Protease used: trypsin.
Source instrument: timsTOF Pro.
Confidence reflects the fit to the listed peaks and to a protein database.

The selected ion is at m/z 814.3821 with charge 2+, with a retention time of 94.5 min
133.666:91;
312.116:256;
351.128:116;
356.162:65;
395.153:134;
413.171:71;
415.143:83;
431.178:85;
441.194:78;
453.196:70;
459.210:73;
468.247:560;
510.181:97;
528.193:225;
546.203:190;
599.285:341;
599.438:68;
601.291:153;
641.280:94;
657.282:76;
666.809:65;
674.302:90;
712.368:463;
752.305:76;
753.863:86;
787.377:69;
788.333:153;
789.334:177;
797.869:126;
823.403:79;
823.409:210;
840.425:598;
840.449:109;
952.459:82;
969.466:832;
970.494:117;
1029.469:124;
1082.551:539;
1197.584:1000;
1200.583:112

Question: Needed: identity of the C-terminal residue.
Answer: That is lysine (K).

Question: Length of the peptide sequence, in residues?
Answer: 14 amino acid residues.

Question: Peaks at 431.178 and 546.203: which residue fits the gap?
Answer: Between the peaks lies a gap of 115.025, matching aspartate (D), for which the residue mass is 115.027.

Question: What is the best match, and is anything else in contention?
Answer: (+42.01)-AESTDLEQLMSSFK
Confidence: near certain

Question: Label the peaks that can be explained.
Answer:
y4	468.247
y5	599.285
y6	712.368
y7	840.425
y8	969.466
y9	1082.551
y10	1197.584
b4	431.178
b5	546.203
b7	788.333
b9	1029.469
y7-NH3	823.403
b3-H2O	312.116
b4-H2O	413.171
b5-H2O	528.193
b6-H2O	641.280
int TDLE	459.210

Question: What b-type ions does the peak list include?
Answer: b4, b5, b7 and b9.

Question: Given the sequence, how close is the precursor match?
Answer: The calculated m/z comes out at 814.3796, for an error of +3.0 ppm.